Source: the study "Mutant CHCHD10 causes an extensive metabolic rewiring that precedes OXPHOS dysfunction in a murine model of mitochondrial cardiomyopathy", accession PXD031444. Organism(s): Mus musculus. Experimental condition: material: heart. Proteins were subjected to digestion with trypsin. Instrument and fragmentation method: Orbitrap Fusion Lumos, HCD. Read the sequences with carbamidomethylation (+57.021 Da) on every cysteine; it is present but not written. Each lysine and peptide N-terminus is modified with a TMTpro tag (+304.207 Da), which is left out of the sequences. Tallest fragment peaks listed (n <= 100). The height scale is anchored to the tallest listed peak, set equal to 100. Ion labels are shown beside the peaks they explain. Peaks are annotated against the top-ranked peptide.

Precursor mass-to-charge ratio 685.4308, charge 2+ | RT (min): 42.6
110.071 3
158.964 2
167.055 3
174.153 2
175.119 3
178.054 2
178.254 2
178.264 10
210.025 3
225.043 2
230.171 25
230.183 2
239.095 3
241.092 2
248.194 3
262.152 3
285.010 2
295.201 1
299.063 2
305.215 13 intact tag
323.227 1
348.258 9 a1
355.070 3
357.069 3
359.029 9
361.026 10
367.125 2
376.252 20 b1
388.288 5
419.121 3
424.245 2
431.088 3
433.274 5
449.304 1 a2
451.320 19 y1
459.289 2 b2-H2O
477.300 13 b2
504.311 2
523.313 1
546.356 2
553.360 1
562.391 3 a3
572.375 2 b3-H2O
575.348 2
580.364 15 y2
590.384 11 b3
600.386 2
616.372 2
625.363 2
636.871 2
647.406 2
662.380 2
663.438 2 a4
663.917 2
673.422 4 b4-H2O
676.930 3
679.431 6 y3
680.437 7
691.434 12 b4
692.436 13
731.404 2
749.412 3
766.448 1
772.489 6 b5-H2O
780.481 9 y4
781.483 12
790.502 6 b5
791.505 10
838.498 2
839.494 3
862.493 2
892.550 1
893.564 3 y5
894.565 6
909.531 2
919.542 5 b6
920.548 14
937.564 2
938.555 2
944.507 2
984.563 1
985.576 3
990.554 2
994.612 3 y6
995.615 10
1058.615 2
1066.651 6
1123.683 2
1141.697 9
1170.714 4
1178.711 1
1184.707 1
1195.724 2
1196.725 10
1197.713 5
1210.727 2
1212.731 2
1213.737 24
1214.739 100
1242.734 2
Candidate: ATLTVEK
Confidence: high
Modifications: only the fixed ones
Elemental formula: C49[13C]14H110N10[15N]4O18
Precursor error: -0.2 ppm
Explained intensity: 28%
Precursor neutral mass: 1368.847 Da